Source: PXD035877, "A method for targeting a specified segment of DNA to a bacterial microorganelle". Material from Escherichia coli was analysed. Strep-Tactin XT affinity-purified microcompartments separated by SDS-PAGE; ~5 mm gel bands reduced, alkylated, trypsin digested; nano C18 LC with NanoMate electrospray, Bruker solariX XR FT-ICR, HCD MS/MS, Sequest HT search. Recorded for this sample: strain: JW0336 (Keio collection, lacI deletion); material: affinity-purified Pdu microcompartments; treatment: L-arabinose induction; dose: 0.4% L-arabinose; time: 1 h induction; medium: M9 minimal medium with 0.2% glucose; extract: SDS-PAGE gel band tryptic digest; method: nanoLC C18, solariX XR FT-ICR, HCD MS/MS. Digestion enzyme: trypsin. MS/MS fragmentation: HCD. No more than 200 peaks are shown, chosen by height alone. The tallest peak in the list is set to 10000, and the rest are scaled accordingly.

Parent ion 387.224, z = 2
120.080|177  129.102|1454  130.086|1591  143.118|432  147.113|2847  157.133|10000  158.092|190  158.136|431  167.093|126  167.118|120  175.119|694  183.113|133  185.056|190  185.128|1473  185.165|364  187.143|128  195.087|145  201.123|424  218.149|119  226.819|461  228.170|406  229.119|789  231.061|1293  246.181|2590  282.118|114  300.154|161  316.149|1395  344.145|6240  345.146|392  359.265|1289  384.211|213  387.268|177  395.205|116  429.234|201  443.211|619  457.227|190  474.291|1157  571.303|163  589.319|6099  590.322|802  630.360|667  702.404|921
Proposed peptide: AIDDLVK, probability 99%
Modifications: none | Chemical formula: C34H60N8O12 | Source protein: 2-dehydro-3-deoxyphosphooctonate aldolase (kdsA, Q8XDE7) | Residues: 269-275 | Order taken from the database: none
Explained peaks:
- y1-H2O, 129.102
- y1-NH3, 130.086
- y1, 147.113
- a2, 157.133
- a2 isotope, 158.136
- b2-H2O, 167.118
- b2, 185.128
- int. ID-CO, 201.123
- y2-H2O, 228.170
- int. ID, 229.119
- int. DD, 231.061
- y2, 246.181
- b3, 300.154
- int. IDD, 344.145
- int. IDD isotope, 345.146
- y3, 359.265
- int. DDLV, 443.211
- int. IDDL, 457.227
- y4, 474.291
- y5-H2O, 571.303
- y5, 589.319
- y5 isotope, 590.322
- y6, 702.404